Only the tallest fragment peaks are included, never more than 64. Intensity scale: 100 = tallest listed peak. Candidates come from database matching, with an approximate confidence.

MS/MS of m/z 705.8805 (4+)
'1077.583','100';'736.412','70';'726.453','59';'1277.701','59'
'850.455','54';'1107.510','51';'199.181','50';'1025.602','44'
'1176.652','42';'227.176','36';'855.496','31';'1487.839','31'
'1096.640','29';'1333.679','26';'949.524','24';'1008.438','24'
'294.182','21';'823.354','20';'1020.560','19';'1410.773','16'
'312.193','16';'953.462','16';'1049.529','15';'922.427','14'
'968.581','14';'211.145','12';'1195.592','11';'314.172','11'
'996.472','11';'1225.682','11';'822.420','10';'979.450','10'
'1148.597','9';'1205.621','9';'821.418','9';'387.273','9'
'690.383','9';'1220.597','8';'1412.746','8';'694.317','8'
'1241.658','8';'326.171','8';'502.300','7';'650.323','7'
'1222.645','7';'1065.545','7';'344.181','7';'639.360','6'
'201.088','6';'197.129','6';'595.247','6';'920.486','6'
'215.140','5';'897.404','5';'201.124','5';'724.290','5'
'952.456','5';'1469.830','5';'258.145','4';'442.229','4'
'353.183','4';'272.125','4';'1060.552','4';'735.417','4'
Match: LLVGEGDHVEVGQPLTVGAVNPHDVLR
Est. probability: 0.99
Modifications: none | Molecular formula: C124H202N36O39 | Precursor error: -0.0 ppm | Intensity explained: 57% | Bonds covered: 17 of 26 | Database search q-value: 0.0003 | Species: Streptomyces rimosus | Observed mass: 2819.493 Da | Residues the ladder does not order: V3-H8, P14-L15, V25-R27
Peak annotations: {"197.13": "LT-H2O internal", "199.18": "a2", "201.12": "TV internal", "211.15": "PL internal", "215.14": "LT internal", "227.18": "b2", "258.15": "TVG internal", "294.18": "PLT-H2O internal", "312.19": "PLT internal", "387.27": "y3", "502.30": "y4", "639.36": "y5", "735.42": "y14-H2O(2+)", "736.41": "y6", "821.42": "b8", "850.46": "y7", "920.49": "b9", "949.52": "y8", "1020.56": "y9", "1049.53": "b10", "1060.55": "y10-NH3", "1077.58": "y10", "1148.60": "b11", "1176.65": "y11", "1205.62": "b12", "1277.70": "y12", "1333.68": "b13", "1469.83": "y14-H2O", "1487.84": "y14"}

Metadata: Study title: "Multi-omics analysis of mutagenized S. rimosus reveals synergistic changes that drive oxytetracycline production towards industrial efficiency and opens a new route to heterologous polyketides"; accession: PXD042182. Taxonomy: Streptomyces rimosus subsp. rimosus. Sample details: material: cells. The protease here was trypsin. Spectra from Q Exactive HF. Charge deconvolution was applied to those fragments whose charge was readable.